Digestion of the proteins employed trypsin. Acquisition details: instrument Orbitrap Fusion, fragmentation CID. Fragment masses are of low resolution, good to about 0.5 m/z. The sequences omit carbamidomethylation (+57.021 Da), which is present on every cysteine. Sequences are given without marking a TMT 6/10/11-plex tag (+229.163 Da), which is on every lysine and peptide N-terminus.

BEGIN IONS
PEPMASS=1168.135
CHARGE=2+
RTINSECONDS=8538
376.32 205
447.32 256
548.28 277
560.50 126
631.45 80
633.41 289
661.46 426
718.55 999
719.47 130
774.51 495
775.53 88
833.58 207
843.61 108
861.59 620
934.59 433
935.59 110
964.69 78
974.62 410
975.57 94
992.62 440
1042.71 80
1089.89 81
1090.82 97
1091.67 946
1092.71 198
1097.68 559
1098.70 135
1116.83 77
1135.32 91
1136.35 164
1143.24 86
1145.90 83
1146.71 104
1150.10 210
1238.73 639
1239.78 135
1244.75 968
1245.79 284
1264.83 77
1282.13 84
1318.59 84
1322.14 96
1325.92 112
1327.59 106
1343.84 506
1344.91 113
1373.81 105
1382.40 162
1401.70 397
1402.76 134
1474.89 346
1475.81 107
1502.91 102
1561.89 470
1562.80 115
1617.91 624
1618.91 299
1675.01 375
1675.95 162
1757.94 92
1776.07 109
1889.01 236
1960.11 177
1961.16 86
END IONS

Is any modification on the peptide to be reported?
None.

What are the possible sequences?
SSSGILSMVFYTDSAIAK
Confidence in the match: 99%

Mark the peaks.
376.32	y1 or a2
447.32	y2
548.28	b4
560.50	y3
631.45	y4
633.41	a5
661.46	b5
718.55	y5
719.47	y5 iso1
774.51	b6
775.53	b6 iso1
833.58	y6
843.61	b7-H2O
861.59	b7
934.59	y7
935.59	y7 iso1
964.69	a8
974.62	b8-H2O
975.57	b8-H2O iso1
992.62	b8
1091.67	b9
1092.71	b9 iso1
1097.68	y8
1098.70	y8 iso1
1238.73	b10
1239.78	b10 iso1
1244.75	y9
1245.79	y9 iso1
1343.84	y10
1344.91	y10 iso1
1373.81	a11
1401.70	b11
1402.76	b11 iso1
1474.89	y11
1475.81	y11 iso1
1502.91	b12
1561.89	y12
1562.80	y12 iso1
1617.91	b13
1618.91	b13 iso1
1675.01	y13
1675.95	y13 iso1
1757.94	b15-H2O
1776.07	b15
1889.01	b16
1960.11	b17
1961.16	b17 iso1

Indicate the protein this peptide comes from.
Neuropilin-1 (NRP1, O14786), residues 238 to 255.